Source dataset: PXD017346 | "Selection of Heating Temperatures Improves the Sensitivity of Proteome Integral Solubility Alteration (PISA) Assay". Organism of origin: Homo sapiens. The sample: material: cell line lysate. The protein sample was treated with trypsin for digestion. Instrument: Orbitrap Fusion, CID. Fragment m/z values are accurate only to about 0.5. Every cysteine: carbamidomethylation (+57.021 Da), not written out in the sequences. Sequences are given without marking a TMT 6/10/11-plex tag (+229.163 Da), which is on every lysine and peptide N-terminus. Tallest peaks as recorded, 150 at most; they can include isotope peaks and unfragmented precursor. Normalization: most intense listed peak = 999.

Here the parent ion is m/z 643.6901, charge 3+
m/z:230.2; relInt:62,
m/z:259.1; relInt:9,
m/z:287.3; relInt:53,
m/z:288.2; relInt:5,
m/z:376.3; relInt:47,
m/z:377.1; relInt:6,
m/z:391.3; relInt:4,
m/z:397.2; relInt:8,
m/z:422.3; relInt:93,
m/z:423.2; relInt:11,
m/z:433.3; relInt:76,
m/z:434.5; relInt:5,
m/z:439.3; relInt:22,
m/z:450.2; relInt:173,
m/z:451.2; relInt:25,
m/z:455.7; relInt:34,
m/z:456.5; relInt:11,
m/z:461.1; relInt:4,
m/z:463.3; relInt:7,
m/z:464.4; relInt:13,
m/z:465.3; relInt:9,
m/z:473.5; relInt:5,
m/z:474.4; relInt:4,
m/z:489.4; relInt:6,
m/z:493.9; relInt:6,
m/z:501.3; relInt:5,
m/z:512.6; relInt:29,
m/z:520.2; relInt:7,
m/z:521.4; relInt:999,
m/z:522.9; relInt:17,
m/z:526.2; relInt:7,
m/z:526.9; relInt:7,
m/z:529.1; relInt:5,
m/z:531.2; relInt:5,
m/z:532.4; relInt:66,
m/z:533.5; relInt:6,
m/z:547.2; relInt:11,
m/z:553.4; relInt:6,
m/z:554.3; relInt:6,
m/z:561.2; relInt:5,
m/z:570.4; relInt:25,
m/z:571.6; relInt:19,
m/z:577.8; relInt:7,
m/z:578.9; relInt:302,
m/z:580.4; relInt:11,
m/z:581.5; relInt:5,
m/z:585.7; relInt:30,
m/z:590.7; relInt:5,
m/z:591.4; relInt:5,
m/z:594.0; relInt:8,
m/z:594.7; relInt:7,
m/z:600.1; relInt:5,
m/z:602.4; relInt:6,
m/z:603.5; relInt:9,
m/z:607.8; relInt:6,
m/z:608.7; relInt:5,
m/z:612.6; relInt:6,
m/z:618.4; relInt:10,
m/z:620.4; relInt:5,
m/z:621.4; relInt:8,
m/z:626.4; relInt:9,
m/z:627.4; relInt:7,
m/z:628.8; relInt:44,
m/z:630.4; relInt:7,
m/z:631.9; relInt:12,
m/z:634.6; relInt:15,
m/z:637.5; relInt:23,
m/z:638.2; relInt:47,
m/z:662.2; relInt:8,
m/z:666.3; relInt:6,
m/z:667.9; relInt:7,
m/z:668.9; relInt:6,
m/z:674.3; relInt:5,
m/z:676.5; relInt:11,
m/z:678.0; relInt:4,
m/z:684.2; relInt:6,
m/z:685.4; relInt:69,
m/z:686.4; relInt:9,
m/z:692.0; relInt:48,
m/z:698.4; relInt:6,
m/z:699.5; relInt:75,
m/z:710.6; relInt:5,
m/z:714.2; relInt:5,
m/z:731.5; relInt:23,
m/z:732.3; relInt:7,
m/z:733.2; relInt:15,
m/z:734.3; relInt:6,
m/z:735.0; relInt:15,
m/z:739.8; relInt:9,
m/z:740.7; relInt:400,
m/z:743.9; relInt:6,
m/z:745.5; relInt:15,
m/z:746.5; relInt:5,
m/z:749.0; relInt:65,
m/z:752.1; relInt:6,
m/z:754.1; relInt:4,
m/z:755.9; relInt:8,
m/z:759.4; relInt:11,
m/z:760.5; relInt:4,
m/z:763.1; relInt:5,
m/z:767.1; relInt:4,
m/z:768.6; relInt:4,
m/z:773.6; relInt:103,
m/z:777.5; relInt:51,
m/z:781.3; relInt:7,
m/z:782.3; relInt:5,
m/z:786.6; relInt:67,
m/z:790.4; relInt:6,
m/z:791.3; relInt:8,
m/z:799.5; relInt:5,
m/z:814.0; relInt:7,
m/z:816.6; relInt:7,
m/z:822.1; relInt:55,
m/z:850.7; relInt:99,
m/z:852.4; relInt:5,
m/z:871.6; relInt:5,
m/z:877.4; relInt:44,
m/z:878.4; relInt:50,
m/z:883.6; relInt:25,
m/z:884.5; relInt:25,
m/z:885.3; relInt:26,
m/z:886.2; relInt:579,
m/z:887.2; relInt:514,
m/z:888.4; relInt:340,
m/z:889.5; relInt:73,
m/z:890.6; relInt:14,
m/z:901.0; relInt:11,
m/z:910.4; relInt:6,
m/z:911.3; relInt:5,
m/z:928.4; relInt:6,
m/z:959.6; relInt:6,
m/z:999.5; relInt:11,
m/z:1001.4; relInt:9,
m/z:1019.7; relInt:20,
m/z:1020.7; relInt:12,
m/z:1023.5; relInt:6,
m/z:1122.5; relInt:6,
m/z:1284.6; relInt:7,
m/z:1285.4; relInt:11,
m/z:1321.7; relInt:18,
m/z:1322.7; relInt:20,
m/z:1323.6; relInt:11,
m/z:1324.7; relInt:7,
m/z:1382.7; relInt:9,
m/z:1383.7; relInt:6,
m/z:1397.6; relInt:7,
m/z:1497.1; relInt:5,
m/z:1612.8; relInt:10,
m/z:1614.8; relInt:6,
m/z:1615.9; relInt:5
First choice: no confident match
Observed mass: 1928.048 Da